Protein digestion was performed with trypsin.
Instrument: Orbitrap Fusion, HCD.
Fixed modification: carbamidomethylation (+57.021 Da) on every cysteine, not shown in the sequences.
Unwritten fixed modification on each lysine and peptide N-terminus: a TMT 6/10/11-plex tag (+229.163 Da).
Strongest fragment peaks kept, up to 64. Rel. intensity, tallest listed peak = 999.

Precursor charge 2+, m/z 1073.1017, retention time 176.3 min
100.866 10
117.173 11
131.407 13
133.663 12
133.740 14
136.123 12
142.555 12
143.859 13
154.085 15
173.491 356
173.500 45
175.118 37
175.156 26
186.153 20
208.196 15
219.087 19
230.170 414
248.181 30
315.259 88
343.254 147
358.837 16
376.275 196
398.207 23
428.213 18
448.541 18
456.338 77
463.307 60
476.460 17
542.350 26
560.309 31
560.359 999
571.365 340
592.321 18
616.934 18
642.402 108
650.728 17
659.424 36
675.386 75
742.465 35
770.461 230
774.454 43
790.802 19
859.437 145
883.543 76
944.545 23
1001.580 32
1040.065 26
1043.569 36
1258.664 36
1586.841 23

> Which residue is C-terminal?
Lysine (K)

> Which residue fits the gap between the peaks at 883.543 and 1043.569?
They sit 160.026 apart, and that matches cysteine (C) with carbamidomethylation (residue mass 160.031).

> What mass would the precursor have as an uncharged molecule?
Neutral mass = 2 × (m/z − 1.00728) = 2144.189 Da.

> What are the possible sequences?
{"LLDAQLCTGGIVDPSK": "almost certain, 99%"}

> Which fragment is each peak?
230.17 (whole tag), 315.26 (a1), 343.25 (b1), 376.28 (y1), 428.21 (int. LDAQ), 456.34 (b2), 463.31 (y2), 542.35 (y3-H2O), 560.36 (y3), 571.37 (b3), 642.40 (b4), 675.39 (y4), 742.47 (a5), 770.46 (b5), 774.45 (y5), 883.54 (b6), 1001.58 (y8), 1043.57 (b7), 1258.66 (b10)

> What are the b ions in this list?
b1, b2, b3, b4, b5, b6, b7 and b10.